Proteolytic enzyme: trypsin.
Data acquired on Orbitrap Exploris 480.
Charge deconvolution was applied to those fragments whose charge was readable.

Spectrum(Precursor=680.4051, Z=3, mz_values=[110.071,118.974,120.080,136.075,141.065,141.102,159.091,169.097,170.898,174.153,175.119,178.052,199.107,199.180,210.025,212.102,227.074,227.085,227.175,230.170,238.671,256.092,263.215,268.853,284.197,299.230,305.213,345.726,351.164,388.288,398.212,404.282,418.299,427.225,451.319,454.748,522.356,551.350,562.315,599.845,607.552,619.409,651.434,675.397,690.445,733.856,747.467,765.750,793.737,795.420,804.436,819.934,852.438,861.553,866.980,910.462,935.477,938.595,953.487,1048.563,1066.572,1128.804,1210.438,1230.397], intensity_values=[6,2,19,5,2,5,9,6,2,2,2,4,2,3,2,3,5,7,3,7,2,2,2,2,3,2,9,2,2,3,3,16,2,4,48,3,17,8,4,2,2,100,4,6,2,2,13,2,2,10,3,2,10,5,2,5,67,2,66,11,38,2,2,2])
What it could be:
1. (tmtpro)-VFEDGTLILGAPAK(tmtpro)	near certain, 99%
Chemical formula: C82[13C]14H157N17[15N]4O26
Precursor mass error: -1.2 ppm
Precursor neutral mass: 2038.193 Da
Annotated peaks:
* 451.32 = y1
* 522.36 = y2
* 619.41 = y3
* 690.45 = y4
* 345.73 = y4++
* 747.47 = y5
* 404.28 = b1
* 551.35 = b2
* 795.42 = b4
* 852.44 = b5
* 953.49 = b6
* 1066.57 = b7
* 935.48 = b6-H2O
* 1048.56 = b7-H2O
* 141.10 = int. AP-CO
* 169.10 = int. AP
* 199.18 = int. LI-CO
* 227.18 = int. LI
* 284.20 = int. ILG
* 120.08 = imm F
* 305.21 = intact tag